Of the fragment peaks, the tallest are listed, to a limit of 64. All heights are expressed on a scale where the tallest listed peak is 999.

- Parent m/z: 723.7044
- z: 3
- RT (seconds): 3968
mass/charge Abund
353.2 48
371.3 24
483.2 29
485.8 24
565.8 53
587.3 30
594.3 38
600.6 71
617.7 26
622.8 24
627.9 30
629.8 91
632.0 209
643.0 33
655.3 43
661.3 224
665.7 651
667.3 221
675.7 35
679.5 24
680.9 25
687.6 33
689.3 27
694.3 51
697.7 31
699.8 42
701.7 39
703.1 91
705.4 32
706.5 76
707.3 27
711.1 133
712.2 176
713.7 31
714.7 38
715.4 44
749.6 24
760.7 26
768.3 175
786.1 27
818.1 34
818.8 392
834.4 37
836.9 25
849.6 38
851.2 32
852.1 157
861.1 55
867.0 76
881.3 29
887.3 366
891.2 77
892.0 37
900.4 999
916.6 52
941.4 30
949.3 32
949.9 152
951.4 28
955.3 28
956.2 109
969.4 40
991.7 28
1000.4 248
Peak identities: 900.4 -> b7 or y14 2+, 818.8 -> y13 2+, 1000.4 -> y16 2+, 667.3 -> y16 3+, 371.3 -> b3
Plausible peptides:
#1 [+57.0215]-LEAYHTQTTPLVEYYRK | low

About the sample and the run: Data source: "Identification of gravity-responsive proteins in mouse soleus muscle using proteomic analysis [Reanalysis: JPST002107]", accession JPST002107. The biological material was derived from Mus musculus. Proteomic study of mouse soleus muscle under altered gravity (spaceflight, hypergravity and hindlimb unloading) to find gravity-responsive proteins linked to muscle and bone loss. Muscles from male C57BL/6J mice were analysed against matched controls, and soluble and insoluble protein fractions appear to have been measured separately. Experimental condition: strain: C57BL/6J; material: soleus muscle; treatment: hypergravity. The protease used was trypsin. Note that the instrument was LTQ Orbitrap Elite. Fragments were measured at unit resolution, so match them within 0.5 m/z.